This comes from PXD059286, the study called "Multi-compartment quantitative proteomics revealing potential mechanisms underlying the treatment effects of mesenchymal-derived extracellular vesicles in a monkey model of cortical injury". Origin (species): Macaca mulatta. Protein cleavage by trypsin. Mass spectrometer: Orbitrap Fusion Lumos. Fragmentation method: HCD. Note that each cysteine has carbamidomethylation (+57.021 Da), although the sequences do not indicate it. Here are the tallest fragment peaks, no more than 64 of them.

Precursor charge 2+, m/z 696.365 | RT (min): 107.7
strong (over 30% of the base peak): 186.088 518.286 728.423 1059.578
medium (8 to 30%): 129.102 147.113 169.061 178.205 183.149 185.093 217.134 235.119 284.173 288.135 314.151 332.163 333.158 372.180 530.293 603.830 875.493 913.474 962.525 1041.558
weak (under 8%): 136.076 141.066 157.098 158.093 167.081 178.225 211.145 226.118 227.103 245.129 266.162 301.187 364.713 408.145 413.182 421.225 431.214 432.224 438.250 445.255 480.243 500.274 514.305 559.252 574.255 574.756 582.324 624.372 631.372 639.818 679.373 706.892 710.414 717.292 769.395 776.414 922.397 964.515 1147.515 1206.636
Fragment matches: y9 at 1059.578, b2 at 186.088, y6 at 728.423, y4 at 518.286, y8 at 962.525, y9²⁺ at 530.293, y2 at 284.173, internal FPS-H2O at 314.151, b2-NH3 at 169.061, y7 at 875.493, b3 at 333.158, internal PS at 185.093, internal FPS at 332.163, internal FP-CO at 217.134, y1-H2O at 129.102, y10²⁺ at 603.830, internal PH at 235.119, internal PHH at 372.180, y9-H2O at 1041.558, internal PL-CO at 183.149, y1 at 147.113, y4-H2O at 500.274, y2-H2O at 266.162, internal PS-H2O at 167.081, y10 at 1206.636, internal PL at 211.145, internal FP at 245.129, a2 at 158.093, internal PS-CO at 157.098, internal PLPH at 445.255, y6²⁺ at 364.713, y7²⁺ at 438.250, b4-NH3 at 413.182, y5 at 631.372
Peptide call: ANFPSFPLPHHK
Est. probability: 0.99
Modifications: none
Molecular formula: C67H94N18O15
Calculated monoisotopic mass: 1390.7146 Da